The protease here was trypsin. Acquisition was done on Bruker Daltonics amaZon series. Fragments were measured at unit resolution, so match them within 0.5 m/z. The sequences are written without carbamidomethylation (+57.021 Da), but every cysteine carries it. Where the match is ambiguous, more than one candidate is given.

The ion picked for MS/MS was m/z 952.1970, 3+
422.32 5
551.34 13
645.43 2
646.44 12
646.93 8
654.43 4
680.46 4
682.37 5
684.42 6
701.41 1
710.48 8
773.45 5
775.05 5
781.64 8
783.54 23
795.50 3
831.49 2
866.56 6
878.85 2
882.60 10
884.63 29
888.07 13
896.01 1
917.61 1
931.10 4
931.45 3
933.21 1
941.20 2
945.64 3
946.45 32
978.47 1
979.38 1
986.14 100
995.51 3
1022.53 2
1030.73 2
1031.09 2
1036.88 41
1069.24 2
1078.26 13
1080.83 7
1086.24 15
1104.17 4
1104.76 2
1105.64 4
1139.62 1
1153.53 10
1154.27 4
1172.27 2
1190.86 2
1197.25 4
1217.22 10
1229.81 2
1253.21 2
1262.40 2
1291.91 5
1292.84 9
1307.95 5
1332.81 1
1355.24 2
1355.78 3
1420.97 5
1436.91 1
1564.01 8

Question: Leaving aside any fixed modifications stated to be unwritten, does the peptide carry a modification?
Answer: No, none to report.

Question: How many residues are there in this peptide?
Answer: 25 residues in total.

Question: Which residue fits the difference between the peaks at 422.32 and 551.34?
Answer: Observed difference: 129.02. Matching residue: glutamate (E). Residue mass: 129.04.

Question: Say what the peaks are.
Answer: y3 = 422.32; y4 = 551.34; y5 = 682.37; y6 = 795.50; y7 = 882.60; y8 = 995.51; y11 = 1291.91; y11(2+) = 646.44; y12(2+) = 710.48; y15(2+) = 888.07; y17(2+) = 986.14; y18(2+) = 1036.88; y19(2+) = 1086.24; b6 = 684.42; b7 = 783.54; b8 = 884.63; b10 = 1080.83; b12 = 1307.95; b12(2+) = 654.43; b14 = 1564.01; b19(2+) = 1030.73; b22(2+) = 1217.22; b8-H2O = 866.56; b20-H2O(2+) = 1078.26; parent-H2O(3+) = 946.45

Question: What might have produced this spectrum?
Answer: IWVDGIVTPVNIQQPQAISLMEFQK
ID confidence: 0.99

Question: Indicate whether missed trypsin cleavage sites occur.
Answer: No, none.

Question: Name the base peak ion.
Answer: For m/z 986.14, the assignment is y17(2+): the last 17 residues (PVNIQQPQAISLMEFQK), charge 2+.

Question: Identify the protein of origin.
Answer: 5-methyltetrahydrofolate corrinoid/iron sulfur protein methyltransferase (DSCO28_59710, A0A5K7ZYQ6, Desulfosarcina ovata), residues 163 to 187; the same sequence is also encoded elsewhere (other genes: 1).

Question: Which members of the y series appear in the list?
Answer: y3, y4, y5, y6, y7, y8, y11, y12, y15, y17, y18 and y19.